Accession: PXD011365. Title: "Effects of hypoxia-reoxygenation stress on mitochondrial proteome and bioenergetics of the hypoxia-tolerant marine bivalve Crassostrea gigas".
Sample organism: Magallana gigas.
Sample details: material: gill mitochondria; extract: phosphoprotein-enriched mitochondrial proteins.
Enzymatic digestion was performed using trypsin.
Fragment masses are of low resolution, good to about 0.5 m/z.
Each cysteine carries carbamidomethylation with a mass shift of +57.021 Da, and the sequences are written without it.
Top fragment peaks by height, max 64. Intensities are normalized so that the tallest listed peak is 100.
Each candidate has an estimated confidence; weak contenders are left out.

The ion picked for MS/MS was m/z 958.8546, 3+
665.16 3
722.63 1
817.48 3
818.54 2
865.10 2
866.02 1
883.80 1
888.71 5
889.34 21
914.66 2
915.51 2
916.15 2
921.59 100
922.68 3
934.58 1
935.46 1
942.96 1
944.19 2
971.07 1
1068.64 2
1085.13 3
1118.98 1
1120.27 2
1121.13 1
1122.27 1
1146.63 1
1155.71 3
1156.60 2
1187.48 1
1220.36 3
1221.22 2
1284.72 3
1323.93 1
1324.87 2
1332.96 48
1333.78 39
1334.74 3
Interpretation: IPPGAEAANILVGEVDFLNHPVVTFVR
ID confidence: 0.90
PTMs: none
Chemical formula: C133H208N34O37
Theoretical neutral mass: 2873.5440 Da
Error: -0.7 ppm
Intensity explained: 61%
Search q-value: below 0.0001
Residues whose order the peaks leave open: P3-A5, A8-V12, G13-D16, F17-H20, P21-R27
Interpreted peaks: 817.48 [y(7)]; 665.16 [y(11)^2]; 865.10 [y(15)^2]; 1120.27 [y(20)^2]; 1155.71 [y(21)^2]; 1220.36 [y(22)^2]; 1332.96 [y(25)^2]; 921.59 [y(26)^3]; 818.54 [y(7) isotope]